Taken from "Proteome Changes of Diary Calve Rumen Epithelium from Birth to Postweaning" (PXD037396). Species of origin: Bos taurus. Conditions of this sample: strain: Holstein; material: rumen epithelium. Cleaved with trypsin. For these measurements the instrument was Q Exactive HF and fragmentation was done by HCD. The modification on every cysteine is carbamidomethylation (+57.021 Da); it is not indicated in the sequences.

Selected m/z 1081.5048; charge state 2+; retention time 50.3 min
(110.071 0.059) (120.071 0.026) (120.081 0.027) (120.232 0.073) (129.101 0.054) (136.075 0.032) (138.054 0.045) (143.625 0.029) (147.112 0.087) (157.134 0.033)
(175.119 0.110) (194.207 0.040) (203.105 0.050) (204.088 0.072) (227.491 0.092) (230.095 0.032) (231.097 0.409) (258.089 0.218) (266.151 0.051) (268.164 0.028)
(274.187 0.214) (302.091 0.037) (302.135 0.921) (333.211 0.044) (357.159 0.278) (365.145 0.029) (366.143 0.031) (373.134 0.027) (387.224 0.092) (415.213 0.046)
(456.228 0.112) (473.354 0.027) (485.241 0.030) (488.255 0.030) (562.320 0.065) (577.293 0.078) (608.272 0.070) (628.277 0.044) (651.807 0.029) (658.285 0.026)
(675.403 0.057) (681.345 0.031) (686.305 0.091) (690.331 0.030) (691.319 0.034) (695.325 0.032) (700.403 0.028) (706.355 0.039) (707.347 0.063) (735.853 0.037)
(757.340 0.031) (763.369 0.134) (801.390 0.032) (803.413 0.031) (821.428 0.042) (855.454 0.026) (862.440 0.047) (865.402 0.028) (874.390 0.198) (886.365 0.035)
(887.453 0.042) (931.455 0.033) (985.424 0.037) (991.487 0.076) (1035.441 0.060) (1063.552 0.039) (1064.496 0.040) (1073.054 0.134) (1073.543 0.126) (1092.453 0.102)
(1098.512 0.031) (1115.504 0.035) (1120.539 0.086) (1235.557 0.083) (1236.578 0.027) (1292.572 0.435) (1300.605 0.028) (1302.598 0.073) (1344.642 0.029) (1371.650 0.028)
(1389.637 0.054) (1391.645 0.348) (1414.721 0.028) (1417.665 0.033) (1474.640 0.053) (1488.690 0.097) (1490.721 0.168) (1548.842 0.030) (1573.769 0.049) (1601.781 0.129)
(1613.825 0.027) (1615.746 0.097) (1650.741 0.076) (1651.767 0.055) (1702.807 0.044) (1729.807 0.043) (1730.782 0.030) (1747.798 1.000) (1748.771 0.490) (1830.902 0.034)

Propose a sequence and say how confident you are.
TEAIPCVVGDEEVWTSDVR
Match confidence: 99%

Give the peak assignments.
{"175.12": "y1", "203.11": "a2", "230.10": "internal PC-CO", "231.10": "b2", "258.09": "internal PC", "274.19": "y2", "302.14": "b3", "357.16": "internal PCV", "387.22": "a4", "415.21": "b4", "456.23": "internal PCVV", "577.29": "y5", "628.28": "internal PCVVGD", "763.37": "y6", "862.44": "y7", "865.40": "y15-H2O++", "874.39": "y15++", "991.49": "y8", "1120.54": "y9", "1235.56": "y10", "1292.57": "y11", "1391.65": "y12", "1490.72": "y13", "1650.74": "y14", "1729.81": "y15-H2O", "1730.78": "y15-NH3", "1747.80": "y15"}
Likely interfering peptide: REEEEFNTGPLSVLTQSVK (2+), giving y1 147.11, y3 333.21, y5 562.32, y6 675.40, b8 1035.44, b9 1092.45, b11 1302.60, b13 1488.69, b14 1601.78